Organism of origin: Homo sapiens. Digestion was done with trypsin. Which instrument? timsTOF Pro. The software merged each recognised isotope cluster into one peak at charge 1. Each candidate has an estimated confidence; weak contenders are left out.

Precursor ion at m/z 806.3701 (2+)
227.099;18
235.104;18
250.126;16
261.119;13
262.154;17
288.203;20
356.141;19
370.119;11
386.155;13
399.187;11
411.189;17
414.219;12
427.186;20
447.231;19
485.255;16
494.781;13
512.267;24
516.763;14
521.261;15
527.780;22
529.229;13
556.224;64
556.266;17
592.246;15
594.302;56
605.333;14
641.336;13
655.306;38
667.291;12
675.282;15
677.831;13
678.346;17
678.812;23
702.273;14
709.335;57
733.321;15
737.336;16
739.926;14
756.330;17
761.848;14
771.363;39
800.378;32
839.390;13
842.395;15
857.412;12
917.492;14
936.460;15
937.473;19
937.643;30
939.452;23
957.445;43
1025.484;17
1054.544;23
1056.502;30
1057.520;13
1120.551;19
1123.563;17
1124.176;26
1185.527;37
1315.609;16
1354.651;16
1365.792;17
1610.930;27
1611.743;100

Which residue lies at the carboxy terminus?
Lysine (K)

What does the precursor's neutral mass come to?
Mass (neutral) 1610.726 Da, computed as (m/z − 1.00728) × 2.

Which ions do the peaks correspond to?
* 447.23 = y3+ +YHK
* 594.30 = y4+ +F
* 709.34 = y5+ +D
* 957.45 = y7+ +TF
* 1056.50 = y8+ +V
* 427.19 = b4+
* 556.22 = b5+ +E
* 655.31 = b6+ +V
* 756.33 = b7+ +T
* 733.32 = b12++
* 939.45 = y7-H2O+
* 761.85 = y12-H2O++
* 399.19 = a4+

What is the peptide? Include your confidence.
APEEEVTFDFYHK (99%)

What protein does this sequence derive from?
E3 ubiquitin-protein ligase UBR1 (UBR1, Q8IWV7), residues 932 to 944.

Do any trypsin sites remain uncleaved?
It has none.